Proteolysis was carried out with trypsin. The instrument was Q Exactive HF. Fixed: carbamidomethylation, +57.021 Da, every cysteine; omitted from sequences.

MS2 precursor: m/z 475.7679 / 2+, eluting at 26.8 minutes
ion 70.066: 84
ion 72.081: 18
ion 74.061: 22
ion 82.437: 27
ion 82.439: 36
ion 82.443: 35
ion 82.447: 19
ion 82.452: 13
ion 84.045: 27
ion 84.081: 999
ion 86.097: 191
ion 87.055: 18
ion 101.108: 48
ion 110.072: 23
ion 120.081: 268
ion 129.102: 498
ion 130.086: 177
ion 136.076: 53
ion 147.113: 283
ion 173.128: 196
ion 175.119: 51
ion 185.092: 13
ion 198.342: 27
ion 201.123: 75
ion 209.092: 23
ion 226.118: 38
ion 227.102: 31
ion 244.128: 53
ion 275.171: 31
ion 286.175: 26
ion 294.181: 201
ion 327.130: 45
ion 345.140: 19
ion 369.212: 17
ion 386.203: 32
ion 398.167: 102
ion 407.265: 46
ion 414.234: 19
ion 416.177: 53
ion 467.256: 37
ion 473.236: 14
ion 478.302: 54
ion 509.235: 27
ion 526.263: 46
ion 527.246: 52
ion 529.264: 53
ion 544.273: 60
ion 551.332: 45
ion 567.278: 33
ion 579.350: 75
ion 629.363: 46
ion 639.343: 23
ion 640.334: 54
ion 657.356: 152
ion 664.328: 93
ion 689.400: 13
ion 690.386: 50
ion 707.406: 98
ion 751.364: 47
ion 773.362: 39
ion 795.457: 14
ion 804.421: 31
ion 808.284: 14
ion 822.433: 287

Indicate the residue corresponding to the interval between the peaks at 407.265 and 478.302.
Taking the difference yields 71.037, in agreement with alanine (A), residue mass 71.037.

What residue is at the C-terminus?
Lysine, K.

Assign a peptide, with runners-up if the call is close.
KDQTALFK
How sure: firm, 99%

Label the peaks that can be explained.
74.061 -> T immonium | 84.045 -> Q-17 immonium | 84.081 -> K-17 immonium | 86.097 -> L/I immonium | 101.108 -> a1 | 120.081 -> F immonium | 129.102 -> y1-18 | 130.086 -> y1-17 | 147.113 -> y1 | 226.118 -> b2-18 | 227.102 -> b2-17 | 244.128 -> b2 | 286.175 -> int(TAL) | 294.181 -> y2 | 327.130 -> int(DQT-18) | 345.140 -> int(DQT) | 407.265 -> y3 | 414.234 -> int(QTAL) | 416.177 -> int(DQTA) | 467.256 -> precursor-17^2+ | 473.236 -> b4 | 478.302 -> y4 | 526.263 -> b5-18 | 527.246 -> b5-17 | 544.273 -> b5 | 579.350 -> y5 | 629.363 -> a6 | 639.343 -> b6-18 | 640.334 -> b6-17 | 657.356 -> b6 | 689.400 -> y6-18 | 690.386 -> y6-17 | 707.406 -> y6 | 804.421 -> b7 | 822.433 -> y7

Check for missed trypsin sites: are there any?
Total missed: 1 (after K1).

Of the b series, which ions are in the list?
b2, b4, b5, b6 and b7.